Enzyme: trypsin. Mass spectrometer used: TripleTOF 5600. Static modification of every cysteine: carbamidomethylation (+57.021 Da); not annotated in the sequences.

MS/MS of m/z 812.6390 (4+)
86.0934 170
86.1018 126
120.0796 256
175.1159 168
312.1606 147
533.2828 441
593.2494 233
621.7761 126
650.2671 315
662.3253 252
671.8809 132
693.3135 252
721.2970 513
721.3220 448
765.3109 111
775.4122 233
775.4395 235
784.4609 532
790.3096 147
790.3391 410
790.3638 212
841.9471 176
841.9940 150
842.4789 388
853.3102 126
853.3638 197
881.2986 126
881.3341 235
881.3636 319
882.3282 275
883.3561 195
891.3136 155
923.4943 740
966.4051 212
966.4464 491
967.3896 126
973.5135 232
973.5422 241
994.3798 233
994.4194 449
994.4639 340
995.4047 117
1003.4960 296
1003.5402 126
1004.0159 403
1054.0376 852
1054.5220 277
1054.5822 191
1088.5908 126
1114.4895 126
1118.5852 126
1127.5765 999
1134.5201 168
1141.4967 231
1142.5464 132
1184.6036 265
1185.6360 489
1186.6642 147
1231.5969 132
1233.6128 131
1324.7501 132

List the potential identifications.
{"RECFGACLFTCYDLLRPDVVLETAWR": "very high"}

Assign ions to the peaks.
1127.58 y18++
1054.04 y17++
923.49 y15++
784.46 y13++
721.30 b6
1185.64 y10
994.42 b8
533.28 y4
650.27 b5
1003.50 y16++
120.08 Imm-F
662.33 y5
693.31 a6
973.54 y8
775.44 y13-H2O++
881.33 b7
593.25 b4
775.41 y6
1141.50 b9
175.12 y1
1088.59 y9
621.78 b10++
1118.59 y18-H2O++